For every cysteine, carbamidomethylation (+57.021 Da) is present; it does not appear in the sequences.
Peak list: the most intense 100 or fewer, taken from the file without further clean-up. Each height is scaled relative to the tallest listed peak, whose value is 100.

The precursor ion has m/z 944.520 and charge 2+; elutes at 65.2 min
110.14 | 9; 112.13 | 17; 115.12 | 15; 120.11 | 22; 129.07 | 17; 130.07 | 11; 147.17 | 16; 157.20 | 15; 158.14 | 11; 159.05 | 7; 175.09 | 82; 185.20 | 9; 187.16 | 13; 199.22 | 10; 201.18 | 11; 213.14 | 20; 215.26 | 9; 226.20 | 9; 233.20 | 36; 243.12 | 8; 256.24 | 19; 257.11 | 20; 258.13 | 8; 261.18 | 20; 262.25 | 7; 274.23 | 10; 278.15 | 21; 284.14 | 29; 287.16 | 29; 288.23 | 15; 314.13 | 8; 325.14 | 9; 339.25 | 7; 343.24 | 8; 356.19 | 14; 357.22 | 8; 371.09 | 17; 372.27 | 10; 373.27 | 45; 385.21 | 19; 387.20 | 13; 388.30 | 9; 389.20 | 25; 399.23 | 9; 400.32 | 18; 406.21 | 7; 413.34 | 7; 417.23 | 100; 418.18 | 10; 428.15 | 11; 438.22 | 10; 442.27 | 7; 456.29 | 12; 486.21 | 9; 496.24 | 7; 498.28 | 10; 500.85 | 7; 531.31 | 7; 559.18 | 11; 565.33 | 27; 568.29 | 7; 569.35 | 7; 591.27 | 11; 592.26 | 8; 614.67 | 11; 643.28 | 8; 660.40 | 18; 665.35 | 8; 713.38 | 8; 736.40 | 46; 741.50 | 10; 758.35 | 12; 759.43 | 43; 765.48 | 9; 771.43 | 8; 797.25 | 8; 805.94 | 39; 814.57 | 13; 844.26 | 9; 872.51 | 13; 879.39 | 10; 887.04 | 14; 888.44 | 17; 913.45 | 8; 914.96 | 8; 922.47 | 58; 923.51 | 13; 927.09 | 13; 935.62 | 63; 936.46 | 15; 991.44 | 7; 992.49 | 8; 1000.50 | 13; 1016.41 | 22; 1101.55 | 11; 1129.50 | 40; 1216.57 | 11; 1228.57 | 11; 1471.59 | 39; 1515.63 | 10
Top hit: LFRPGTSIQEVTGEVVR
Conf.: 0.99
Mods: none; Elemental formula: C83H138N24O26; Calculated mass: 1887.0214 Da; Cleavages seen: 11 of 16; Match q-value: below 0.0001
Explained peaks:
* 120.11 = immonium F
* 175.09 = y1
* 233.20 = a2
* 243.12 = b2-H2O
* 256.24 = y2-H2O
* 257.11 = y2-NH3
* 261.18 = b2
* 274.23 = y2
* 356.19 = y3-NH3
* 373.27 = y3
* 389.20 = a3
* 399.23 = b3-H2O
* 417.23 = b3
* 418.18 = b3 isotope
* 486.21 = a4
* 496.24 = b4-H2O
* 500.85 = b9++
* 559.18 = y5
* 565.33 = y10++ or b10++
* 643.28 = y6-NH3
* 660.40 = y6
* 736.40 = y14++
* 741.50 = y7-H2O or b7-H2O
* 759.43 = y7 or b7
* 814.57 = y15++
* 872.51 = b8
* 888.44 = y8
* 935.62 = p-H2O++
* 1000.50 = b9
* 1016.41 = y9
* 1101.55 = a10
* 1129.50 = y10
* 1216.57 = y11
* 1228.57 = b11
* 1471.59 = y14
* 1515.63 = b14

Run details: Protease for the digest: trypsin. MS/MS acquired on Orbitrap Fusion Lumos. Fragment masses are of low resolution, good to about 0.5 m/z.